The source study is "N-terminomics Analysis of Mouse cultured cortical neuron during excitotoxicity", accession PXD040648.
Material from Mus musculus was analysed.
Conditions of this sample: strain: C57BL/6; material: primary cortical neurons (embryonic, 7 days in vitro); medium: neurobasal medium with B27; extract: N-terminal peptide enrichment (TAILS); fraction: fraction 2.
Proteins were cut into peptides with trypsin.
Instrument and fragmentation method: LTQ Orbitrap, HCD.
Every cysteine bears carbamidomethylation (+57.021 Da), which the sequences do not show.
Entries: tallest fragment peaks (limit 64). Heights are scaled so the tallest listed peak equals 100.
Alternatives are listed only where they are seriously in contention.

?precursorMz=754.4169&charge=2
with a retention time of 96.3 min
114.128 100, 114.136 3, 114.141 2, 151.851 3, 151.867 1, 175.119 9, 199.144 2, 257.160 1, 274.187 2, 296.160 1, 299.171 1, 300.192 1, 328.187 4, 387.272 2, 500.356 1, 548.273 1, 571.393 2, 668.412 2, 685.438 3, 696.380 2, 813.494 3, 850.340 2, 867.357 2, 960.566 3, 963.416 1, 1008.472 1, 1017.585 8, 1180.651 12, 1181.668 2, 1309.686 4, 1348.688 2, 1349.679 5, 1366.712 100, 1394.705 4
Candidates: {"(+28.03)-LGEYGFQNALIVR": "tentative, 55%", "(+28.03)-LGEYGFQNAILVR": "speculative, 30%"}
Annotation, assuming the first: a1 114.128, y1 175.119, b2 199.144, y2-NH3 257.160, y2 274.187, internal-NAL 299.171, a3 300.192, b3 328.187, y3 387.272, y4 500.356, b5 548.273, y5 571.393, y6-NH3 668.412, y6 685.438, y7 813.494, y8 960.566, b9 1008.472, y9 1017.585, y10 1180.651, y11 1309.686, y12-NH3 1349.679, y12 1366.712